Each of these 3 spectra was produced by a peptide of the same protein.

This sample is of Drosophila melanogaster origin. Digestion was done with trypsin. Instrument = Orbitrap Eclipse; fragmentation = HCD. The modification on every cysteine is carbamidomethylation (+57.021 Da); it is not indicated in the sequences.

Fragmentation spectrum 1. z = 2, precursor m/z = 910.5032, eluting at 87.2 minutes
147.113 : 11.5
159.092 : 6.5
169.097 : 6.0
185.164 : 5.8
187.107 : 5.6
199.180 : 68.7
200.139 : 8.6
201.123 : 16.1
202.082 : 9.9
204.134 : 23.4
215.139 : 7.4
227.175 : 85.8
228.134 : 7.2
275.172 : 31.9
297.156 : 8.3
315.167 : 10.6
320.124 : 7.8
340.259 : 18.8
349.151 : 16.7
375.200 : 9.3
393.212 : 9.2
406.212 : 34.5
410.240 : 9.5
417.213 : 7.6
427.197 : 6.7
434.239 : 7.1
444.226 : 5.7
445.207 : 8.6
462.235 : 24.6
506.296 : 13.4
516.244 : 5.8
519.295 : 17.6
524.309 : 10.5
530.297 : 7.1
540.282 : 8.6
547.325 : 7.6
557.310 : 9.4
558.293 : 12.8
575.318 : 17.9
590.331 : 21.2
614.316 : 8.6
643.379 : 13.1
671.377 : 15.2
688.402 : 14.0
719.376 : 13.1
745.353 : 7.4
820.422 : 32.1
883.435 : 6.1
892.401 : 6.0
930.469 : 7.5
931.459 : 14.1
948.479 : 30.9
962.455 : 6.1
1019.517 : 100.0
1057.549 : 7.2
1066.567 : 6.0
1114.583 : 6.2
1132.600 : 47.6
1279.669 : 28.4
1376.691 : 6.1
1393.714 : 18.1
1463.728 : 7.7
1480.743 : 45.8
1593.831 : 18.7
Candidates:
  ILLSNFLAQTEALMAGK, 99%
Labelled peaks:
147.113 : 11.5 <y1>
159.092 : 6.5 <unassigned>
169.097 : 6.0 <unassigned>
185.164 : 5.8 <unassigned>
187.107 : 5.6 <y2-NH3>
199.180 : 68.7 <a2>
200.139 : 8.6 <unassigned>
201.123 : 16.1 <internal LS>
202.082 : 9.9 <internal SN>
204.134 : 23.4 <y2>
215.139 : 7.4 <unassigned>
227.175 : 85.8 <b2>
228.134 : 7.2 <unassigned>
275.172 : 31.9 <y3>
297.156 : 8.3 <internal LSN-H2O>
315.167 : 10.6 <internal LSN>
320.124 : 7.8 <unassigned>
340.259 : 18.8 <b3>
349.151 : 16.7 <internal SNF>
375.200 : 9.3 <internal NFL>
393.212 : 9.2 <unassigned>
406.212 : 34.5 <y4>
410.240 : 9.5 <unassigned>
417.213 : 7.6 <unassigned>
427.197 : 6.7 <unassigned>
434.239 : 7.1 <unassigned>
444.226 : 5.7 <unassigned>
445.207 : 8.6 <unassigned>
462.235 : 24.6 <internal LSNF>
506.296 : 13.4 <unassigned>
516.244 : 5.8 <unassigned>
519.295 : 17.6 <y5>
524.309 : 10.5 <b5-NH3>
530.297 : 7.1 <unassigned>
540.282 : 8.6 <unassigned>
547.325 : 7.6 <unassigned>
557.310 : 9.4 <unassigned>
558.293 : 12.8 <y11-NH3++>
575.318 : 17.9 <unassigned>
590.331 : 21.2 <y6>
614.316 : 8.6 <unassigned>
643.379 : 13.1 <unassigned>
671.377 : 15.2 <b6-NH3>
688.402 : 14.0 <b6>
719.376 : 13.1 <y7>
745.353 : 7.4 <unassigned>
820.422 : 32.1 <y8>
883.435 : 6.1 <unassigned>
892.401 : 6.0 <unassigned>
930.469 : 7.5 <y9-H2O>
931.459 : 14.1 <y9-NH3>
948.479 : 30.9 <y9>
962.455 : 6.1 <unassigned>
1019.517 : 100.0 <y10>
1057.549 : 7.2 <unassigned>
1066.567 : 6.0 <unassigned>
1114.583 : 6.2 <y11-H2O>
1132.600 : 47.6 <y11>
1279.669 : 28.4 <y12>
1376.691 : 6.1 <y13-NH3>
1393.714 : 18.1 <y13>
1463.728 : 7.7 <y14-NH3>
1480.743 : 45.8 <y14>
1593.831 : 18.7 <y15>

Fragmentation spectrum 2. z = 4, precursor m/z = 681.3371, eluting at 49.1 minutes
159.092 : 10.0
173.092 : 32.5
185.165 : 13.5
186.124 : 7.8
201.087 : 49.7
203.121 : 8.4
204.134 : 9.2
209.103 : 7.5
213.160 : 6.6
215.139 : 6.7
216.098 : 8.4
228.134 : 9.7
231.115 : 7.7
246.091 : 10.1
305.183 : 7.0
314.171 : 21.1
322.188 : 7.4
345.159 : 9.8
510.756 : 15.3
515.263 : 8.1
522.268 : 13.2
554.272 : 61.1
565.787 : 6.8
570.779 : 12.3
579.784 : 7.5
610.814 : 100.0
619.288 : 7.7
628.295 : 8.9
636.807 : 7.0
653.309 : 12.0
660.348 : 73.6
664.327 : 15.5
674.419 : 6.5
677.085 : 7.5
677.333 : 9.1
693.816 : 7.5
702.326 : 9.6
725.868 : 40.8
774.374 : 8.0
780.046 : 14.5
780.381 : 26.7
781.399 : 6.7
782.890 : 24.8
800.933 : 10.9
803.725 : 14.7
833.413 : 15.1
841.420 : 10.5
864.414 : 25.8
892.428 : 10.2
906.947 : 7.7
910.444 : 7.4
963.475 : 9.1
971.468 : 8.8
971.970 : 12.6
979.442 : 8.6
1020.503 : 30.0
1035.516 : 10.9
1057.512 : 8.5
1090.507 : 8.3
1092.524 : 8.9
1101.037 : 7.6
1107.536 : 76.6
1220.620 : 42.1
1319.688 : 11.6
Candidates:
  AELAHMKEFTNMVISGVWRGCTGK, 99%
Labelled peaks:
159.092 : 10.0 <immonium W>
173.092 : 32.5 <a2>
185.165 : 13.5 <internal VI-CO>
186.124 : 7.8 <y2-H2O>
201.087 : 49.7 <b2>
203.121 : 8.4 <internal MV-CO>
204.134 : 9.2 <y2>
209.103 : 7.5 <internal AH>
213.160 : 6.6 <internal VI>
215.139 : 6.7 <unassigned>
216.098 : 8.4 <internal TN>
228.134 : 9.7 <unassigned>
231.115 : 7.7 <internal MV>
246.091 : 10.1 <internal NM>
305.183 : 7.0 <y3>
314.171 : 21.1 <b3>
322.188 : 7.4 <internal LAH>
345.159 : 9.8 <internal NMV>
510.756 : 15.3 <y9++>
515.263 : 8.1 <unassigned>
522.268 : 13.2 <b5>
554.272 : 61.1 <y10++>
565.787 : 6.8 <unassigned>
570.779 : 12.3 <b10-H2O++>
579.784 : 7.5 <b10++>
610.814 : 100.0 <y11++>
619.288 : 7.7 <unassigned>
628.295 : 8.9 <b11-NH3++>
636.807 : 7.0 <b11++>
653.309 : 12.0 <b6>
660.348 : 73.6 <y12++>
664.327 : 15.5 <unassigned>
674.419 : 6.5 <unassigned>
677.085 : 7.5 <precursor-NH3++++>
677.333 : 9.1 <precursor-NH3++++ isotope>
693.816 : 7.5 <b12-NH3++>
702.326 : 9.6 <b12++>
725.868 : 40.8 <y13++>
774.374 : 8.0 <y14-NH3++>
780.046 : 14.5 <y20+++>
780.381 : 26.7 <y20+++ isotope>
781.399 : 6.7 <b7>
782.890 : 24.8 <y14++>
800.933 : 10.9 <unassigned>
803.725 : 14.7 <y21+++>
833.413 : 15.1 <y15++>
841.420 : 10.5 <y22+++>
864.414 : 25.8 <y7>
892.428 : 10.2 <b8-H2O>
906.947 : 7.7 <y16++>
910.444 : 7.4 <b8>
963.475 : 9.1 <y8>
971.468 : 8.8 <y17++>
971.970 : 12.6 <y17++ isotope>
979.442 : 8.6 <unassigned>
1020.503 : 30.0 <y9>
1035.516 : 10.9 <y18++>
1057.512 : 8.5 <b9>
1090.507 : 8.3 <y10-NH3>
1092.524 : 8.9 <unassigned>
1101.037 : 7.6 <unassigned>
1107.536 : 76.6 <y10>
1220.620 : 42.1 <y11>
1319.688 : 11.6 <y12>

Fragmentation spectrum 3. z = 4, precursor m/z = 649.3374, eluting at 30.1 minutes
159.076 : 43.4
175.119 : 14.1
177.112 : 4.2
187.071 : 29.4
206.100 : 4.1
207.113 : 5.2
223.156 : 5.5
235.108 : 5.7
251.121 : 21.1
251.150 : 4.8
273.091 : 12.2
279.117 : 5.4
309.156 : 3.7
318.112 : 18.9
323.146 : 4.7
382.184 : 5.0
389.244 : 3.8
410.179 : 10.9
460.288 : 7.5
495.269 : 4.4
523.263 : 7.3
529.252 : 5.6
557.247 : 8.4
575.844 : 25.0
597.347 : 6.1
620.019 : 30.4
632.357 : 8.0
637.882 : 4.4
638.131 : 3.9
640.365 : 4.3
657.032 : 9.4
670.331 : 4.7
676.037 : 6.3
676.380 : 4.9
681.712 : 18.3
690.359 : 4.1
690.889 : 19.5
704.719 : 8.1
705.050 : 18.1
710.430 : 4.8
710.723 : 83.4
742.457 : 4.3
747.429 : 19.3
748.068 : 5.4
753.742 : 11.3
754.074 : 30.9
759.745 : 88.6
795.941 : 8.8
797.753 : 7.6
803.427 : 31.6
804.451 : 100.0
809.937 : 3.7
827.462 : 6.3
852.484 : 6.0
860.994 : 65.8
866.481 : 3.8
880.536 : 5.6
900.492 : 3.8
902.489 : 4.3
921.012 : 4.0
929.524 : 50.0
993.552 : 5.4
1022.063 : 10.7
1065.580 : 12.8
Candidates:
  DAMFSGQHINITENRAVLHTALR, 99%
Labelled peaks:
159.076 : 43.4 <a2>
175.119 : 14.1 <y1>
177.112 : 4.2 <unassigned>
187.071 : 29.4 <b2>
206.100 : 4.1 <unassigned>
207.113 : 5.2 <internal FS-CO>
223.156 : 5.5 <internal HI-CO>
235.108 : 5.7 <internal FS>
251.121 : 21.1 <internal MF-CO>
251.150 : 4.8 <internal HI>
273.091 : 12.2 <unassigned>
279.117 : 5.4 <internal MF>
309.156 : 3.7 <unassigned>
318.112 : 18.9 <b3>
323.146 : 4.7 <internal GQH>
382.184 : 5.0 <unassigned>
389.244 : 3.8 <unassigned>
410.179 : 10.9 <internal SGQH>
460.288 : 7.5 <y4>
495.269 : 4.4 <unassigned>
523.263 : 7.3 <unassigned>
529.252 : 5.6 <unassigned>
557.247 : 8.4 <unassigned>
575.844 : 25.0 <y10++>
597.347 : 6.1 <y5>
620.019 : 30.4 <y16+++>
632.357 : 8.0 <unassigned>
637.882 : 4.4 <unassigned>
638.131 : 3.9 <unassigned>
640.365 : 4.3 <y11++>
657.032 : 9.4 <unassigned>
670.331 : 4.7 <unassigned>
676.037 : 6.3 <unassigned>
676.380 : 4.9 <unassigned>
681.712 : 18.3 <y18+++>
690.359 : 4.1 <unassigned>
690.889 : 19.5 <y12++>
704.719 : 8.1 <unassigned>
705.050 : 18.1 <unassigned>
710.430 : 4.8 <y6>
710.723 : 83.4 <y19+++>
742.457 : 4.3 <unassigned>
747.429 : 19.3 <y13++>
748.068 : 5.4 <unassigned>
753.742 : 11.3 <unassigned>
754.074 : 30.9 <unassigned>
759.745 : 88.6 <y20+++>
795.941 : 8.8 <y14-NH3++>
797.753 : 7.6 <unassigned>
803.427 : 31.6 <y21+++>
804.451 : 100.0 <y14++>
809.937 : 3.7 <unassigned>
827.462 : 6.3 <unassigned>
852.484 : 6.0 <y15-NH3++>
860.994 : 65.8 <y15++>
866.481 : 3.8 <unassigned>
880.536 : 5.6 <y8>
900.492 : 3.8 <unassigned>
902.489 : 4.3 <unassigned>
921.012 : 4.0 <y16-NH3++>
929.524 : 50.0 <y16++>
993.552 : 5.4 <y17++>
1022.063 : 10.7 <y18++>
1065.580 : 12.8 <y19++>

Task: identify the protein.
Glucose-6-phosphate isomerase (Pgi, P52029).

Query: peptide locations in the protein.
DAMFSGQHINITENRAVLHTALR (87-109), AELAHMKEFTNMVISGVWRGCTGK (129-152), ILLSNFLAQTEALMAGK (428-444).

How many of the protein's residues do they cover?
11%, that is 64 of 558 residues.